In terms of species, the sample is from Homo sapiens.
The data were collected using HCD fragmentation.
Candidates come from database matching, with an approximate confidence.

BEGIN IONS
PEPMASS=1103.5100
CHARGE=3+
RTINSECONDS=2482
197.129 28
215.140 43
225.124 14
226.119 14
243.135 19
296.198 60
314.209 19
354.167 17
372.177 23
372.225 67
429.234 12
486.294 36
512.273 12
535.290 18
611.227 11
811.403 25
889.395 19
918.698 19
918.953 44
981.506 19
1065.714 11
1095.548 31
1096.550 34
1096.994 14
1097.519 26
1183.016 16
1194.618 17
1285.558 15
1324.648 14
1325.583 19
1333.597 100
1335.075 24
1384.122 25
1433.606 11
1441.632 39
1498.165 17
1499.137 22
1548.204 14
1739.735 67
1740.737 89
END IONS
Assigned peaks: {"b2-H2O": 197.129, "b2": 215.140, "b3-H2O": 296.198, "b3": 314.209, "internal-TVID": 429.234, "y17++": 1096.994, "p-H2O+++": 1097.519, "y19++": 1183.016, "y22++": 1333.597, "y23++": 1384.122, "y24++": 1441.632, "y25++": 1498.165}
Leading candidate: LTVIDTPGFGDQINNENC(+57.02)WEPIEKYINE
Est. probability: 90%
Molecular formula: C146H218N36O50S; Precursor mass error: -7.9 ppm; Backbone bonds with an ion: 7 of 27; Organism: Homo sapiens